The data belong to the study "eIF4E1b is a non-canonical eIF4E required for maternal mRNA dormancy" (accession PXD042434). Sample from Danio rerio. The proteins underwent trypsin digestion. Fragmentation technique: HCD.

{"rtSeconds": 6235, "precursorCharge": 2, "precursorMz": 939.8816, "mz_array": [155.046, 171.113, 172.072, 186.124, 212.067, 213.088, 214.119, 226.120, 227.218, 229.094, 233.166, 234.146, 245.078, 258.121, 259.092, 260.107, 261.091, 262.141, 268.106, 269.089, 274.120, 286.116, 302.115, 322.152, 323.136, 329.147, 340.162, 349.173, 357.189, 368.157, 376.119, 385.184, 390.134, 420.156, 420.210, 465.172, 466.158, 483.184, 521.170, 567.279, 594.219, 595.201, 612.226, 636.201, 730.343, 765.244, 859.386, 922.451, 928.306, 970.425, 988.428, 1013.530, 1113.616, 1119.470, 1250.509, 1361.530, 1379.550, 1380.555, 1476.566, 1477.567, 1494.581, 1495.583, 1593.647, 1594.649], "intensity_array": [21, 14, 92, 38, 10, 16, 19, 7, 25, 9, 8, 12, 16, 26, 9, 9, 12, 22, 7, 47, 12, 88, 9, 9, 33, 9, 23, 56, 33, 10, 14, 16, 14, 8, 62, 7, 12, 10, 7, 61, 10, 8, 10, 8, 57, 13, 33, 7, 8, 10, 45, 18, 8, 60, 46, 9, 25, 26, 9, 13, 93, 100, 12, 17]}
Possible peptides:
1) GNNVDEMMEEYFASDK (confidence 99%)
Modifications: none | Precursor error: +2.1 ppm | Matched intensity: 80% | Bond coverage: 13 of 15 | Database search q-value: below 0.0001 | Measured neutral mass: 1877.749 Da
Peaks accounted for: 1495.583: y12 M+1 | 1494.581: y12 | 172.072: b2 | 286.116: b3 | 420.210: y4 | 567.279: y5 | 1119.470: y9 | 730.343: y6 | 349.173: y3 | 269.089: b3-17 | 1250.509: y10 | 988.428: y8 | 186.124: int(NV-28) | 859.386: y7 | 357.189: a4 | 1380.555: y11 M+1 | 258.121: a3 | 1379.550: y11 | 262.141: y2 | 155.046: b2-17 | 214.119: int(NV) | 1594.649: y13 M+1 | 385.184: b4 | 245.078: int(DE) | 376.119: int(DEM) | 390.134: int(MEE) | 1477.567: y12-17 | 1593.647: y13 | 261.091: int(EM) | 483.184: b5-17 | 612.226: b6-17 | 970.425: y8-18 | 368.157: b4-17 | 1476.566: y12-18 | 259.092: int(EE) | 229.094: int(NN) | 329.147: int(NVD) | 268.106: b3-18